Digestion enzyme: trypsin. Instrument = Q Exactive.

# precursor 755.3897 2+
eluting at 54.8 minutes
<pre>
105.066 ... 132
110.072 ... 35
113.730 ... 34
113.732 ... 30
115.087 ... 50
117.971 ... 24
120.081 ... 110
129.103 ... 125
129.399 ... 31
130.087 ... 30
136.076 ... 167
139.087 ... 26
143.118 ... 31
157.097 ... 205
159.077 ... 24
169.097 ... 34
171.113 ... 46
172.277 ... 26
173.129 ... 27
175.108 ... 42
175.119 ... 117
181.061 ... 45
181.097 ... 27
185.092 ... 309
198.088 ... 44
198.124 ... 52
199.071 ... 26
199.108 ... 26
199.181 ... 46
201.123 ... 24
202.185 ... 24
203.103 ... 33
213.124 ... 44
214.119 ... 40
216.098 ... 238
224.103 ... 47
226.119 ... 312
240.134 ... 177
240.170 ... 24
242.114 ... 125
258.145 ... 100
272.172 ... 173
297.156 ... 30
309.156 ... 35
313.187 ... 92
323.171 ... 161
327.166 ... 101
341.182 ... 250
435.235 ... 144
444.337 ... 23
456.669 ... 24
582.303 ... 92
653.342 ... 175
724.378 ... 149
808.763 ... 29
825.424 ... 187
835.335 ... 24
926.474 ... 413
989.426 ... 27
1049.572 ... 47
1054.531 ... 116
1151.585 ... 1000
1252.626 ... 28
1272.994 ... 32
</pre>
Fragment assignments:
- y10, 1151.585
- y8, 926.474
- int. PQ, 226.119
- int. TT-H2O, 185.092
- b4-H2O, 341.182
- b2, 157.097
- y7, 825.424
- b3-H2O, 240.134
- y5, 653.342
- y2, 272.172
- imm. Y, 136.076
- y6, 724.378
- y3, 435.235
- a2, 129.103
- y1, 175.119
- y9, 1054.531
- imm. F, 120.081
- int. TPQ, 327.166
- b3, 258.145
- y4, 582.303
- int. PQ-CO, 198.124
- int. TP-CO, 171.113
- int. TT-CO, 175.108
- int. TPQ-H2O, 309.156
- int. TT, 203.103
- y11, 1252.626
- int. TP-H2O, 181.097
- b2-H2O, 139.087
- int. TP, 199.108
- int. GT, 159.077
ID: VGTTPQTTAAFYPR (secure, 99%)
Calculated monoisotopic mass: 1508.7623 Da | Precursor neutral mass: 1508.765 Da | Order taken from the database: V1-G2